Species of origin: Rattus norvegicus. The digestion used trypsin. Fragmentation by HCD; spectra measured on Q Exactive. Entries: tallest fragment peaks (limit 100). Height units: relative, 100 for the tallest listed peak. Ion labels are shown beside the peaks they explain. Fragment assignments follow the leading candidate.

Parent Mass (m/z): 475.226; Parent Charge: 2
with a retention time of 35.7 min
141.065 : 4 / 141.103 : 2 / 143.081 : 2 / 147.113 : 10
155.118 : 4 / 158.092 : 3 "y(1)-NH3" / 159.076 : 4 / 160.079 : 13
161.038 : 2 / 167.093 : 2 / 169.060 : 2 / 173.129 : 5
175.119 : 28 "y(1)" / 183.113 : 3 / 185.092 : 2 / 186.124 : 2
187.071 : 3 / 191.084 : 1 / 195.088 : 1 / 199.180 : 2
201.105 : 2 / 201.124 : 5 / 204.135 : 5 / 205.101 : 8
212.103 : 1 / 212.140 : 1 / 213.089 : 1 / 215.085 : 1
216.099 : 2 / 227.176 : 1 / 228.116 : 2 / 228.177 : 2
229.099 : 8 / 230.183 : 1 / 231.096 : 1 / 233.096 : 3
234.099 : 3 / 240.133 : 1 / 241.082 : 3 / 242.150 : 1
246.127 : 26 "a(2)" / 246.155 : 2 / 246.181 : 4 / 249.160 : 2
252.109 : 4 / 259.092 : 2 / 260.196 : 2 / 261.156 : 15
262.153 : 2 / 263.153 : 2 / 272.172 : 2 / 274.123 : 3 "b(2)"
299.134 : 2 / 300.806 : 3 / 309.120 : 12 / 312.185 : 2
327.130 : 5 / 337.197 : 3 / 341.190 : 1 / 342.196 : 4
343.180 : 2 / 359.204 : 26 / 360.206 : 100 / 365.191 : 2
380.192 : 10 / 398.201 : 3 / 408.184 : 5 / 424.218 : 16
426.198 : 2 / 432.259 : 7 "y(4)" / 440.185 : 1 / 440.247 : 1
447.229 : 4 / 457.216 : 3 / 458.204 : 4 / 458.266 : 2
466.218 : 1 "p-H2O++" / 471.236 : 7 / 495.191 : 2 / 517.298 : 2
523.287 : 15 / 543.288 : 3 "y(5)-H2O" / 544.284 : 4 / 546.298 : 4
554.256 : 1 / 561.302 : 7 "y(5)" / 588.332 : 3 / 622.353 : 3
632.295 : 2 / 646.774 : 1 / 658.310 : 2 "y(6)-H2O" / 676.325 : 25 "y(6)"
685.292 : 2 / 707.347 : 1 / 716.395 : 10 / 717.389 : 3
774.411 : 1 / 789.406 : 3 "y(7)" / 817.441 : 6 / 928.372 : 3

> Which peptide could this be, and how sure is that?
{"C[+57.0215]LDEGTVR": "99%"}

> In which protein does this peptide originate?
Centromere protein V (Cenpv, D4A9A3), residues 215 to 222.

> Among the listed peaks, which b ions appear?
b2.

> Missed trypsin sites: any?
No missed sites.

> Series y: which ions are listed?
y1, y4, y5, y6 and y7.